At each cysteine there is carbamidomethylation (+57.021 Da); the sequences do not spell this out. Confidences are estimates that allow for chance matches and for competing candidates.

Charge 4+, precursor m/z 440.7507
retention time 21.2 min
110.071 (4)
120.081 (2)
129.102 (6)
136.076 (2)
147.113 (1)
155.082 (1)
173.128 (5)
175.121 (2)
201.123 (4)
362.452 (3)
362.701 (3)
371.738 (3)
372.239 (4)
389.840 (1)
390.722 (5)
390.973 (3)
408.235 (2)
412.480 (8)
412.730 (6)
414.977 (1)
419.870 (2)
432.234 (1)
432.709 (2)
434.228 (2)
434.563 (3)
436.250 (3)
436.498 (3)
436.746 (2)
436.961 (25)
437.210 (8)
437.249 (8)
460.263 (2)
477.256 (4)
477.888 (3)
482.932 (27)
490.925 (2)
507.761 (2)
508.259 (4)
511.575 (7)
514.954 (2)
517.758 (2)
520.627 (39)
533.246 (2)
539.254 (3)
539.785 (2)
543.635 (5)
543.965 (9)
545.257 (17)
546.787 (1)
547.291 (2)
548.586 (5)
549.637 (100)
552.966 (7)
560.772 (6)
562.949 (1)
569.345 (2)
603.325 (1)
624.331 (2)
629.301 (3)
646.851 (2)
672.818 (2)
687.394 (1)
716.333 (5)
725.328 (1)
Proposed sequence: LSLHSFRHGRPTVPR
Certainty: 95%
Mods: none; Theoretical neutral mass: 1758.9754 Da; Mass error: -1.0 ppm; Explained intensity: 59%
Labelled peaks: y1 at 175.121, y5 at 569.345, y8++ at 460.263, y10+++ at 408.235, y11+++ at 437.249, y12+++ at 482.932, y12++++ at 362.452, y13+++ at 520.627, y13++++ at 390.722, y14+++ at 549.637, y14++++ at 412.480, b2 at 201.123, y11-NH3++ at 646.851, a2 at 173.128, prec-H2O++++ at 436.250, prec-NH3++++ at 436.498, immonium H at 110.071, immonium F at 120.081, y12++++ 13C at 362.701, y13++++ 13C at 390.973, y14++++ 13C at 412.730, prec-NH3++++ 13C at 436.746

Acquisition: Sample conditions: run type: standard. Tandem mass spectra were obtained by HCD. No biological sample was used; the peptides were synthesised.